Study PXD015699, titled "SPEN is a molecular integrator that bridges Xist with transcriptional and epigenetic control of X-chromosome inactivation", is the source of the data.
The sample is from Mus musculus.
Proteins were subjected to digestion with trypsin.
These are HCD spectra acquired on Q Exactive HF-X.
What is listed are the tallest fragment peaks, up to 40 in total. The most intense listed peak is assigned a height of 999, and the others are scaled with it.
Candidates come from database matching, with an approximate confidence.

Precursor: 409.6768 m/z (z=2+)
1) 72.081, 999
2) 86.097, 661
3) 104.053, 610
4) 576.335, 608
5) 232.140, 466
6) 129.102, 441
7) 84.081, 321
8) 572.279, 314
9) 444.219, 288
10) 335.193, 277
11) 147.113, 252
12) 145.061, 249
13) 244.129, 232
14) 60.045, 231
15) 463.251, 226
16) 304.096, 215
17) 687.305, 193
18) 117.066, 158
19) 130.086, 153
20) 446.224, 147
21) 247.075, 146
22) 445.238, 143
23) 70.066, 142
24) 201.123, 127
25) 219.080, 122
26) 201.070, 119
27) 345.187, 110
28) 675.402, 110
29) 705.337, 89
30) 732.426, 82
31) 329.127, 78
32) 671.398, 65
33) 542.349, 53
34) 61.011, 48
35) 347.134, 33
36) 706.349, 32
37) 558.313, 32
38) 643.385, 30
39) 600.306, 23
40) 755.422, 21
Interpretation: MDGAPDGR
Reliability: 0.99
PTMs: none; Formula: C31H51N11O13S; Intensity explained: 29%; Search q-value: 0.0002; Source protein: SWI/SNF-related matrix-associated actin-dependent regulator of chromatin subfamily A member 5 (Smarca5, Q91ZW3); Location: 1036-1043; Measured neutral mass: 817.339 Da; Order taken from the database: P5-D6, G7-R8
Marked peaks:
| m/z | ion |
|---|---|
| 232.140 | y2 |
| 444.219 | y4 |
| 572.279 | y6 |
| 687.305 | y7 |
| 247.075 | b2 |
| 304.096 | b3 |
| 219.080 | a2 |
| 70.066 | P immonium |
| 104.053 | M immonium |
Probable second peptide in the scan: SGVIQSTK/2 at m/z 410.23, with b2 145.061, y1 147.113, b3 244.129, y3 335.193, y4 463.251, y5 576.335, y6 675.402, y7 732.426